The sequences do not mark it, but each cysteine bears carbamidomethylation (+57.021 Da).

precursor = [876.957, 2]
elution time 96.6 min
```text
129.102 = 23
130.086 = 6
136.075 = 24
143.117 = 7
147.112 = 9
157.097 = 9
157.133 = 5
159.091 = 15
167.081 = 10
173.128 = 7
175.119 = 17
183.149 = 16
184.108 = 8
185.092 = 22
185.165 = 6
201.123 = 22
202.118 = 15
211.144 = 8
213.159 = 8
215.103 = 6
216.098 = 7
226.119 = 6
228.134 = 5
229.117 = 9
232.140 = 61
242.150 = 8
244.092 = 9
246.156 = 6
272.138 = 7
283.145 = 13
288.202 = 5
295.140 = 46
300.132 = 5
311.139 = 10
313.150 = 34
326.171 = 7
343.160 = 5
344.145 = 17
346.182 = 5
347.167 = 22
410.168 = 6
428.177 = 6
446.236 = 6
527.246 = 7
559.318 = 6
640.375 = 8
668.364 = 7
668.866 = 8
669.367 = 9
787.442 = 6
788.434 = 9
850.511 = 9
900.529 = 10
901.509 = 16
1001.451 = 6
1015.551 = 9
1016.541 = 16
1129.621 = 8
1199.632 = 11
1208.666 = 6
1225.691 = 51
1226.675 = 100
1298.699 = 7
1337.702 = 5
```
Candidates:
#1 VDPSQPIDLTQLVN(deam)GR | confident
Molecular formula: C75H125N21O27
Calculated mass: 1751.9054 Da
Bond coverage: 11 of 15
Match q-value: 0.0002
Species: Homo sapiens
Residues the ladder does not order: V1-D2, P3-Q5, T10-Q11
Labelled peaks: 175.119 is y1+ | 215.103 is b2+ | 232.140 is y2+ | 295.140 is int PSQ-H2O | 313.150 is int PSQ | 326.171 is int PID | 347.167 is y3+ | 428.177 is int DPSQ | 446.236 is y4+ | 527.246 is b5+ | 559.318 is y5+ | 668.364 is int PIDLTQ | 668.866 is y12-H2O++ | 669.367 is y12-H2O++ M+1 | 788.434 is y7+ | 901.509 is y8+ | 1016.541 is y9+ | 1129.621 is y10+ | 1208.666 is y11-H2O+ | 1226.675 is y11+ | 1337.702 is y12-NH3+

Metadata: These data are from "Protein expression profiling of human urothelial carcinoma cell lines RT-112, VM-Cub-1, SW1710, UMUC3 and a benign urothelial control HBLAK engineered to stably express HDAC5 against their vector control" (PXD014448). Organism(s): Homo sapiens. The sample: strain: UM-UC-3; material: cultured cells; genotype: HDAC5 overexpression (lentiviral); health: urothelial carcinoma; medium: DMEM GlutaMAX with 10% fetal calf serum. Peptides were produced with trypsin as the protease. Instrument: Q Exactive (fragmentation by HCD).